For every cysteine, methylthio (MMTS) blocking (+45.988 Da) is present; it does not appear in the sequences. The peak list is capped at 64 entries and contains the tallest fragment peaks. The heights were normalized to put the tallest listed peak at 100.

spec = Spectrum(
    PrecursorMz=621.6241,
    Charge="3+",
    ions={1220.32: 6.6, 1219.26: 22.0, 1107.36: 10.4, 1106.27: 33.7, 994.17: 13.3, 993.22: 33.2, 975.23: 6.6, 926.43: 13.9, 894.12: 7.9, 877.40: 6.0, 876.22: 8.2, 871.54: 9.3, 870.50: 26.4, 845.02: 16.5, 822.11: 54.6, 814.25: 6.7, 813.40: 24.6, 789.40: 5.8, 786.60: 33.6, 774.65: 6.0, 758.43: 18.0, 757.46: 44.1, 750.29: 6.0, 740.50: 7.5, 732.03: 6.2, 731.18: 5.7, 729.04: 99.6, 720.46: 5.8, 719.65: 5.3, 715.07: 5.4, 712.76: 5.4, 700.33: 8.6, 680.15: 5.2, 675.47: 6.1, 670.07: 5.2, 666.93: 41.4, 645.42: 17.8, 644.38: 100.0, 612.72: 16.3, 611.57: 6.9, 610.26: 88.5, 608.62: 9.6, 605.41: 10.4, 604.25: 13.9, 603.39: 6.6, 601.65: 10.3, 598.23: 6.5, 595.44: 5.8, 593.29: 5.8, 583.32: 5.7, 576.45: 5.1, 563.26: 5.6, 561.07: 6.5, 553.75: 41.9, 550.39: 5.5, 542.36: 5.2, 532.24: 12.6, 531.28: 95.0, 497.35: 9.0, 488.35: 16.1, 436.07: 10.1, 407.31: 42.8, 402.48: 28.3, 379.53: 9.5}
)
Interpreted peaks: y6^2 at 379.53 | y3 at 402.48 | b4 at 407.31 | y7^2 at 436.07 | b10-18^2 at 488.35 | b10^2 at 497.35 | y4 at 531.28 | y4 isotope at 532.24 | b11^2 at 553.75 | b6-18 at 583.32 | b12^2 at 610.26 | y5 at 644.38 | y5 isotope at 645.42 | b13^2 at 666.93 | y13^2 at 729.04 | y6-17 at 740.50 | b7 at 750.29 | y6 at 757.46 | y6 isotope at 758.43 | y14^2 at 786.60 | y15^2 at 822.11 | b16^2 at 845.02 | y7 at 870.50 | y7 isotope at 871.54 | b9-18 at 876.22 | b9 at 894.12 | b10 at 993.22 | b10 isotope at 994.17 | b11 at 1106.27 | b11 isotope at 1107.36 | b12 at 1219.26 | b12 isotope at 1220.32
Putative IDs: {"ACADPPCGSVILLENLR": "secure"}
Theoretical neutral mass: 1861.8559 Da; Share of listed intensity explained: 80%; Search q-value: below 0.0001; From protein: Phosphoglycerate kinase (BEMITA_LOCUS3246, A0A7S5HFZ0); Protein's organism: Bemisia tabaci; Observed mass: 1861.850 Da

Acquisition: The sample material stems from Bemisia tabaci. Conditions of this sample: material: whole adult insects; medium: cotton seedlings. Digest: trypsin. Instrument: LTQ Orbitrap Velos. MS2 resolution: low (0.5 m/z tolerance).